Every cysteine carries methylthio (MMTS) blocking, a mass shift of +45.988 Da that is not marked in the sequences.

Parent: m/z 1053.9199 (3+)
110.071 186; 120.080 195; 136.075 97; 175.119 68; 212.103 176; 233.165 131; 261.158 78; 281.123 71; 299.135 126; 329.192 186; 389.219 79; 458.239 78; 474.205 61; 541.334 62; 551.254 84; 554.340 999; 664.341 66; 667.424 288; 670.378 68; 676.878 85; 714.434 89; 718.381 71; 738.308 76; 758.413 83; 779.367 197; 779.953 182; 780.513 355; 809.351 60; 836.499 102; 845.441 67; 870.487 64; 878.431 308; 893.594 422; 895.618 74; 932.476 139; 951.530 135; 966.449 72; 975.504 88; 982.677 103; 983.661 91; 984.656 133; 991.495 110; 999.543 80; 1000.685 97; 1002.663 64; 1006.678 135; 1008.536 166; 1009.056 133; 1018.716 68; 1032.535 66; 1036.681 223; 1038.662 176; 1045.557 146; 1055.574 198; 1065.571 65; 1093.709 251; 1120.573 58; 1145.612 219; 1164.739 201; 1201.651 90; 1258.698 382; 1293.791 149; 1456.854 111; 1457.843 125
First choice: LFQSIEKEGILPNSFYEASIILIPKPGR, almost certain, 99%
Mods: none
Chemical formula: C148H235N35O41
Calculated mass: 3158.7380 Da
Bonds covered: 18 of 27
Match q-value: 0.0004
Taxon: Homo sapiens
Marked peaks:
120.080,immonium F
136.075,immonium Y
175.119,y1+
212.103,int. PN
233.165,a2+
261.158,b2+
281.123,int. PNS-H2O
299.135,int. PNS
329.192,y3+
389.219,b3+
458.239,b4-H2O+
554.340,y5+
667.424,y6+
718.381,b6+
738.308,int. PNSFYE
780.513,y7+
893.594,y8+
951.530,y17++
975.504,b8+
999.543,y18-NH3++
1006.678,y9+
1032.535,b9+
1093.709,y10+
1145.612,b10+
1164.739,y11+
1258.698,b11+
1293.791,y12+
1456.854,y13+

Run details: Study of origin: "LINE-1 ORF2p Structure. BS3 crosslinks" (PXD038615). Sample organism: Homo sapiens. The sample: material: purified full-length ORF2p protein; treatment: BS3 cross-linker. The proteins were cleaved with trypsin. MS/MS on Orbitrap Exploris 480, fragmentation by HCD.